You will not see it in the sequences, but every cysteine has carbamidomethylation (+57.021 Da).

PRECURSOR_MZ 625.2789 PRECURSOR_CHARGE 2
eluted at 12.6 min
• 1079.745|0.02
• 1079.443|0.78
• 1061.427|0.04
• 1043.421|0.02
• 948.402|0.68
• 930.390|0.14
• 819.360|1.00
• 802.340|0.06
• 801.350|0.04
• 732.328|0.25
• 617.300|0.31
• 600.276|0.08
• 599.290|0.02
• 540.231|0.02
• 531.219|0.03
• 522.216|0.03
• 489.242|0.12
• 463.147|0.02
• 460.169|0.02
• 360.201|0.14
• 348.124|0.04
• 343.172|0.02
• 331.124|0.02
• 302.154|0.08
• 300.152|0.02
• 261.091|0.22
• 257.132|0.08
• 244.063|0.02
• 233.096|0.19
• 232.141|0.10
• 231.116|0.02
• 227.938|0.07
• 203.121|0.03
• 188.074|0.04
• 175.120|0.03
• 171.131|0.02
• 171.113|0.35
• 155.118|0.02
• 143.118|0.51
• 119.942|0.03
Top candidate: AVMESDQEQGR
Match confidence: 99%
Chemical formula: C48H80N16O21S; Precursor mass error: +2.2 ppm; Share of listed intensity explained: 93%; Bond coverage: 9 of 10; Neutral mass: 1248.543 Da
Annotation:
  819.360 y7
  1079.443 y9
  948.402 y8
  143.118 a2
  171.113 b2
  617.300 y5
  732.328 y6
  261.091 internal-ME
  233.096 internal-ME-CO
  930.390 y8-H2O
  360.201 y3
  489.242 y4
  232.141 y2
  600.276 y5-NH3
  302.154 b3
  802.340 y7-NH3
  348.124 internal-MES
  1061.427 y9-H2O
  801.350 y7-H2O
  203.121 internal-VM-CO
  531.219 y9-H2O++
  175.120 y1
  343.172 y3-NH3
  599.290 y5-H2O
  463.147 internal-MESD
  231.116 internal-VM
  331.124 internal-SDQ
  300.152 y5-H2O++
  460.169 internal-ESDQ

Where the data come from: Organisms in this study: Mus musculus and Heterocephalus glaber. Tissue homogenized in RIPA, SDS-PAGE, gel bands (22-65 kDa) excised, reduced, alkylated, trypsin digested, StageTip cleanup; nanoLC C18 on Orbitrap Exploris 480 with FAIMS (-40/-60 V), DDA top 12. The sample: extract: in-gel tryptic digest. Protease: trypsin. The instrument in this experiment was Orbitrap Exploris 480; ions were fragmented by HCD.